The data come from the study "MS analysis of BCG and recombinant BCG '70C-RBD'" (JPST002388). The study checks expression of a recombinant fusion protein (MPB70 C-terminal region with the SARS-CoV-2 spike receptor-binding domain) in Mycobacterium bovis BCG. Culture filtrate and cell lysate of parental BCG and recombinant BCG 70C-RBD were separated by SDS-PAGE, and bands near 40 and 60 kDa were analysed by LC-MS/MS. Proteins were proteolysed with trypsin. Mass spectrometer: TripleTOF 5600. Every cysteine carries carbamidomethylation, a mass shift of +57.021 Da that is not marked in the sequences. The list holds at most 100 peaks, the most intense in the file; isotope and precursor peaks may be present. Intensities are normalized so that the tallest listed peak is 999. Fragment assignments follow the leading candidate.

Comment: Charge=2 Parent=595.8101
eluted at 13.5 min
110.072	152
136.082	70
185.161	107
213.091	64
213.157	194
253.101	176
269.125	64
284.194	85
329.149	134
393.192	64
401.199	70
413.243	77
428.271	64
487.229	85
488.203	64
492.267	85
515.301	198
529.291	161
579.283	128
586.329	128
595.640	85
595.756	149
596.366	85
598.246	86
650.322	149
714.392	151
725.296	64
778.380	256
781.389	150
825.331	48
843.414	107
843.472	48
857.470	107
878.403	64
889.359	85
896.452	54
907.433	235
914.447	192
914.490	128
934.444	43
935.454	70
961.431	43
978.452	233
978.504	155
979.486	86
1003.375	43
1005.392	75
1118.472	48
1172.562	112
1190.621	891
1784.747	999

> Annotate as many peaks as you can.
y(3) +AM(ox)R (393.192) | y(4) +V (492.267) | y(5) +S (579.283) | y(6) +A (650.322) | y(7) +Q (778.380) | y(8) +E (907.433) | y(9) +A (978.452) | b(2) +LV (213.157) | b(3) +A (284.194) | b(4) +E (413.243) | y(6)-CH4SO (586.329) | y(9)-NH3 (961.431) | b(8)-NH3 (781.389) | a(2) (185.161)

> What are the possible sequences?
LVAEQASVAM(ox)R
How sure: 99%
Other possibilities: none found

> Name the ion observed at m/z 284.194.
The peak at m/z 284.194 comes from b(3), that is, the first 3 residues (LVA), charge 1+.

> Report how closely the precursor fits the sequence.
Calculated m/z: 595.8135; error: -5.8 ppm.

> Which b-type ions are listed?
b2, b3 and b4.